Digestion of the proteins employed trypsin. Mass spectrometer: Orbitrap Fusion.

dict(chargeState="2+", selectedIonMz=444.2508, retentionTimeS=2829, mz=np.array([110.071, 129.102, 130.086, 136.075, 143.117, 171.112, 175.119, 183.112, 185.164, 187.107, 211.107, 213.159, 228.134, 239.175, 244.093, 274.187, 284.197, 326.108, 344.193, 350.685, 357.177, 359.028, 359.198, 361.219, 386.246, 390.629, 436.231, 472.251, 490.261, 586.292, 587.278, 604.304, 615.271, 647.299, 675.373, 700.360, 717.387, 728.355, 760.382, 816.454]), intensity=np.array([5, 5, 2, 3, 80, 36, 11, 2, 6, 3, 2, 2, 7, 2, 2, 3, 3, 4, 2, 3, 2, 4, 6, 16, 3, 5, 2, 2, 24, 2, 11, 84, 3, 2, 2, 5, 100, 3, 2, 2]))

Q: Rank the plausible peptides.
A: AVINESVR
ID confidence: confident, 99%

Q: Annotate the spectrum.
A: 143.117 [a2] | 171.112 [b2] | 175.119 [y1] | 185.164 [internal-VI-CO] | 187.107 [internal-SV] | 213.159 [internal-VI] | 228.134 [internal-IN] | 244.093 [internal-NE] | 274.187 [y2] | 284.197 [b3] | 344.193 [y3-NH3] | 350.685 [y6-NH3(2+)] | 357.177 [internal-INE] | 359.198 [y6(2+)] | 361.219 [y3] | 472.251 [y4-H2O] | 490.261 [y4] | 586.292 [y5-H2O] | 587.278 [y5-NH3] | 604.304 [y5] | 700.360 [y6-NH3] | 717.387 [y6] | 816.454 [y7]